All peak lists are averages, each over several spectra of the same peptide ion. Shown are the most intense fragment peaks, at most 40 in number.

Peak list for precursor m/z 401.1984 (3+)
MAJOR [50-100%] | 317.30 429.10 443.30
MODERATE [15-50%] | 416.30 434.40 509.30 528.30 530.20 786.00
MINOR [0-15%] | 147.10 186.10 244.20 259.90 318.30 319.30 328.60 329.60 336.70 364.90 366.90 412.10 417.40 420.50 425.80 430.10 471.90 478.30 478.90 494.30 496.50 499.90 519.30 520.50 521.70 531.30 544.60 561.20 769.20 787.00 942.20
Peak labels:
y3 317.30
b8²⁺ 443.30
b4 429.10
y5 530.20
b8-H2O²⁺ 434.40
b10²⁺ 528.30
y4 416.30
b4-NH3 412.10
y9-H2O²⁺ 499.90
b6²⁺ 336.70
b10-H2O²⁺ 519.30
y1 147.10
y5+i 531.30
y4+i 417.40
b2 186.10
b4+i 430.10
b9²⁺ 471.90
b9 942.20
Interpretation: GQNEDQNVGIK
Reliability: very high
PTMs: none
Molecular formula: C48H80N16O20
Monoisotopic mass: 1200.5735 Da
Protein: Chaperonin GroEL (groEL, P0A6F5)
Protein positions: 431-441

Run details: Organism of origin: Escherichia coli. Fragment ions were generated by CID. MS2 resolution: low (0.5 m/z tolerance).